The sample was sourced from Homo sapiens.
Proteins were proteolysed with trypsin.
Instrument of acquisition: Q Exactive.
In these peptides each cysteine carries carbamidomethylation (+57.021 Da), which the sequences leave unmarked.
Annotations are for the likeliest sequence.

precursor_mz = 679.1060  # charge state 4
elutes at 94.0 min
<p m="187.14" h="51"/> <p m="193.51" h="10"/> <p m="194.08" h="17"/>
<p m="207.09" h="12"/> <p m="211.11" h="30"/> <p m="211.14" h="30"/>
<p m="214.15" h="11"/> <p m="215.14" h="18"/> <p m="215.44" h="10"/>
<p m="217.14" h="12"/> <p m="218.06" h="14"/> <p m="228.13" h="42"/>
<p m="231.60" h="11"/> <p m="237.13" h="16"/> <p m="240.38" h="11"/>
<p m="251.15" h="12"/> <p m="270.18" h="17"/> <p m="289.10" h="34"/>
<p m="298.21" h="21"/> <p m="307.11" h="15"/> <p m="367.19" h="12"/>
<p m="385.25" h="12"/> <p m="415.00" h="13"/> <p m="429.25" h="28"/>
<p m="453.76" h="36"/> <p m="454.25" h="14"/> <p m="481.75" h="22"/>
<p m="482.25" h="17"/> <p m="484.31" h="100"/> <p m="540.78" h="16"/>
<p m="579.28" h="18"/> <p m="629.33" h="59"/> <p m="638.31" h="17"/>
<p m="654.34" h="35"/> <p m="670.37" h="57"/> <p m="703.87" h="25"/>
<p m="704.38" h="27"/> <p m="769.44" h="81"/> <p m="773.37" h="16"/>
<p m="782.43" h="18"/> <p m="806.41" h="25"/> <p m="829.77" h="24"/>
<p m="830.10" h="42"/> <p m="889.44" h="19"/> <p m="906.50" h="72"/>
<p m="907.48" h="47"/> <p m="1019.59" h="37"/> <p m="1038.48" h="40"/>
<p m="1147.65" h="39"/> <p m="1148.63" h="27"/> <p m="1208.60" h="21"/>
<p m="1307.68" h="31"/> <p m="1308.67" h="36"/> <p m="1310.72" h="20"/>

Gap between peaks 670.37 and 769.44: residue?
A residue mass of 99.07, that of valine (V), matches the observed gap of 99.07.

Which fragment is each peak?
y2 +LR[Label:13C(6)15N(4)]	298.21
y3 +S	385.25
y4 +V	484.31
y6 +AD	670.37
y7 +V	769.44
y8 +H	906.50
y8²⁺	453.76
y9 +L	1019.59
y11 +GA	1147.65
b2 +VQ	228.13
b7	806.41
b9 +TM	1038.48
b11 +LG	1208.60
b12 +V	1307.68
b12²⁺	654.34
b13²⁺ +V	703.87
b2-NH3	211.11
b8-H2O	889.44
HV internal	237.13
LH internal	251.15
LGV internal	270.18
CGA internal	289.10
AER[Label:13C(6)15N(4)] internal	367.19
b13²⁺ isotope	704.38

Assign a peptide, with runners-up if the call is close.
VQAER[Label:13C(6)15N(4)]PDTMLGVVCGALHVADVSLR[Label:13C(6)15N(4)] (0.99)

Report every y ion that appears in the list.
y2, y3, y4, y6, y7, y8, y9 and y11.

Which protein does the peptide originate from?
Acetyl-CoA carboxylase 1 (ACACA, Q13085), residues 621 to 645.

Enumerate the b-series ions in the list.
b2, b7, b9, b11, b12 and b13.